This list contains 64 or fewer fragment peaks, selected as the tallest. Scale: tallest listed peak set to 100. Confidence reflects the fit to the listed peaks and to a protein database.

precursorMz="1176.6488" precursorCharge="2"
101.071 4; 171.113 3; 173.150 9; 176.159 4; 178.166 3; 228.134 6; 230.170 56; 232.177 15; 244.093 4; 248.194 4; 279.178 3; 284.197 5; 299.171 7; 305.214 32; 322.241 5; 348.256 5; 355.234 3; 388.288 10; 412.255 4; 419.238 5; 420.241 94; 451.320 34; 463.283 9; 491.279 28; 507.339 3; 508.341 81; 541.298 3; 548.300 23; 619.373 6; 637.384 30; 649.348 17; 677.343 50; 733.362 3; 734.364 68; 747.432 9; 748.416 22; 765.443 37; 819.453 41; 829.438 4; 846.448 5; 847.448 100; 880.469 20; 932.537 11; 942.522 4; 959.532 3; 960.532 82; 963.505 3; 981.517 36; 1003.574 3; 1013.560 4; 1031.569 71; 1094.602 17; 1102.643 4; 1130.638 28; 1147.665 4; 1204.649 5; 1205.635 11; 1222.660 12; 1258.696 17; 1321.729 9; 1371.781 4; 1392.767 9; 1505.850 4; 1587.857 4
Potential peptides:
  (tmtpro)-DAGEGLLAVQITDQEGK(tmtpro), probability 0.99
Formula: C89[13C]14H172N22[15N]4O35
Error: +0.0 ppm
Explained intensity: 88%
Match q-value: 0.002
Interpreted peaks: 451.320 [y1 +K(tmtpro)] | 508.341 [y2 +G] | 637.384 [y3 +E] | 765.443 [y4 +Q] | 880.469 [y5 +D] | 981.517 [y6 +T] | 1094.602 [y7 +I] | 1222.660 [y8 +Q] | 1321.729 [y9 +V] | 1392.767 [y10 +A] | 1505.850 [y11 +L] | 420.241 [b1 +(tmtpro)-D] | 491.279 [b2 +A] | 548.300 [b3 +G] | 677.343 [b4 +E] | 734.364 [b5 +G] | 847.448 [b6 +L] | 960.532 [b7 +L] | 1031.569 [b8 +A] | 1130.638 [b9 +V] | 1258.696 [b10 +Q] | 1371.781 [b11 +I] | 1587.857 [b13 +TD] | 619.373 [y3-H2O] | 747.432 [y4-H2O] | 748.416 [y4-NH3] | 963.505 [y6-H2O] | 1204.649 [y8-H2O] | 1205.635 [y8-NH3] | 829.438 [b6-H2O] | 942.522 [b7-H2O] | 1013.560 [b8-H2O] | 463.283 [a2] | 649.348 [a4] | 819.453 [a6] | 932.537 [a7] | 1003.574 [a8] | 1102.643 [a9] | 171.113 [internal GL] | 228.134 [internal VQ] | 244.093 [internal DQ] | 284.197 [internal GLL] | 299.171 [internal AVQ] | 355.234 [internal GLLA] | 412.255 [internal LAVQ] | 101.071 [Imm-Q] | 305.214 [cleaved tag]

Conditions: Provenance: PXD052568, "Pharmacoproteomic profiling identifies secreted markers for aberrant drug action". This sample is of Homo sapiens origin. Sample conditions: strain: HepaRG. The sample was digested using trypsin.